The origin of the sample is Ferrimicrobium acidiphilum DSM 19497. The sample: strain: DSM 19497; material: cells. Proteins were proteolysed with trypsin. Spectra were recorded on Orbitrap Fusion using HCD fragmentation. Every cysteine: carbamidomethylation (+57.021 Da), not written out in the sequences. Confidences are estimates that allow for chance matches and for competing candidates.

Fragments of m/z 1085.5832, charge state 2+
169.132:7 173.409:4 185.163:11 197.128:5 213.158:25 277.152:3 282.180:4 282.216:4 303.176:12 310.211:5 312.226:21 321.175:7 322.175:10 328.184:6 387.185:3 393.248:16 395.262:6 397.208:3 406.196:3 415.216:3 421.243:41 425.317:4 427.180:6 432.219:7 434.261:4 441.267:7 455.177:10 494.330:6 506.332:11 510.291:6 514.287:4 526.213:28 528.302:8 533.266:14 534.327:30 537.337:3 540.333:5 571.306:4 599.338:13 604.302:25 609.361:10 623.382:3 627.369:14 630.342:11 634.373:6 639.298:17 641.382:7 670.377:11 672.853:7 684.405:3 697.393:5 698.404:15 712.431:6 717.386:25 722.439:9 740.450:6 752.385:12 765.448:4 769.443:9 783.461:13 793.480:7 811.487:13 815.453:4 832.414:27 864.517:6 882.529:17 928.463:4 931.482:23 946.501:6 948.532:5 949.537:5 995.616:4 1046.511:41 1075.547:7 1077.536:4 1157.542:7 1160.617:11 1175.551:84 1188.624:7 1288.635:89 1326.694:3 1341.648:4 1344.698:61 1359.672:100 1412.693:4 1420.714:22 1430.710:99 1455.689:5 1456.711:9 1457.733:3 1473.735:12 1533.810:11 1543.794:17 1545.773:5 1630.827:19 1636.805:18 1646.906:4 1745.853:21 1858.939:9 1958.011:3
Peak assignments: y13+ 1359.672; y14+ 1430.710; y12+ 1288.635; y11+ 1175.551; y10+ 1046.511; y8+ 832.414; y7+ 717.386; y6+ 604.302; b2+ 213.158; y9+ 931.482; y17+ 1745.853; b3+ 312.226; y16+ 1630.827; y15+ 1543.794; b9+ 882.529; b6+ 627.369; y5+ 533.266; b8+ 811.487; y3+ 303.176; a2+ 185.163; b6-H2O+ 609.361; y18+ 1858.939; b7-H2O+ 722.439; y11-H2O+ 1157.542; y4+ 432.219; b8-H2O+ 793.480; int IVLD 441.267; int VLD 328.184; b9-H2O+ 864.517; b7+ 740.450; b5+ 540.333; b10+ 995.616; y14-H2O+ 1412.693; int DSLA 387.185; int VLDS 415.216; y19+ 1958.011
Call: VIVLDSLAALEDVDIATEGAR
Est. probability: 99%
Molecular formula: C94H160N24O34
Calculated mass: 2169.1529 Da
Precursor mass error: -0.5 ppm
Cleavages seen: 17 of 20
Source protein: Multifunctional fusion protein (miaA, A0A0D8FYH2)
Location: 515-535
Organism: Ferrimicrobium acidiphilum
Neutral mass: 2169.152 Da
Order taken from the database: V1-I2, G19-R21